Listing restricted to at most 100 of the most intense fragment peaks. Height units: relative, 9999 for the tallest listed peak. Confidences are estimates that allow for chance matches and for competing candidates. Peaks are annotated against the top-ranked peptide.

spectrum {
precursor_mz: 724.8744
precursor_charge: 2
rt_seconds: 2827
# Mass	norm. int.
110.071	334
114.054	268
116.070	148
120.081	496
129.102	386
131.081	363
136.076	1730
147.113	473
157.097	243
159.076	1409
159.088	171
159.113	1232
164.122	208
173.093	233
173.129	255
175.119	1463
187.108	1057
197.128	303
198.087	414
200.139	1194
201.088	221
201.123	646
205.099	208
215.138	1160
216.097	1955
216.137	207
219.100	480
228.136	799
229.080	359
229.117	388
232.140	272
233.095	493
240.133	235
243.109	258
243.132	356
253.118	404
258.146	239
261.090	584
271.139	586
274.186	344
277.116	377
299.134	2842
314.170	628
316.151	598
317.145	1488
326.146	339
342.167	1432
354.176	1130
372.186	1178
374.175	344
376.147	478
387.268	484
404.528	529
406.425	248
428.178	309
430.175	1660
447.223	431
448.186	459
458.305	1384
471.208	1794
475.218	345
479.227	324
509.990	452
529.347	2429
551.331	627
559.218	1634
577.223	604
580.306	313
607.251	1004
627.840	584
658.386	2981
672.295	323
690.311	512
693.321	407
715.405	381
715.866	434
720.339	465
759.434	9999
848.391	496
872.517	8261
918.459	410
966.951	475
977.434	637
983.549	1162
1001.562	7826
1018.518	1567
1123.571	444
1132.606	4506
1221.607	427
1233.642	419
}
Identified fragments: a2 131.08, b2 159.08, int. EA-CO 173.09, y1 175.12, int. IT-H2O 197.13, b3-H2O 198.09, int. EA 201.09, int. TM-CO 205.10, int. IT 215.14, b3 216.10, int. TM 233.10, int. EI 243.13, int. ME 261.09, y2 274.19, b4-H2O 299.13, b4 317.15, int. MEI 374.18, y3 387.27, b5-H2O 430.18, b5 448.19, y4 458.31, int. TMEI 475.22, y5 529.35, b6-H2O 559.22, b6 577.22, y6 658.39, b7-H2O 672.30, b7 690.31, p-H2O++ 715.87, y7 759.43, y8 872.52, y9-H2O 983.55, y9 1001.56, y10 1132.61, y11 1233.64
First choice: TGGTMEITEAALVR
Conf.: 0.99
PTMs: none; Chemical formula: C60H105N17O22S; Monoisotopic mass: 1447.7341 Da; Error: +0.1 ppm; Explained intensity: 65%; Bonds covered: 12 of 13; From protein: Gamma-tubulin complex component 3 (TUBGCP3, Q96CW5); Protein positions: 239-252; Species: Homo sapiens; Stretches of unproven order: T1-G2

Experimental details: The sample originates from Homo sapiens. Peptides were fragmented with HCD.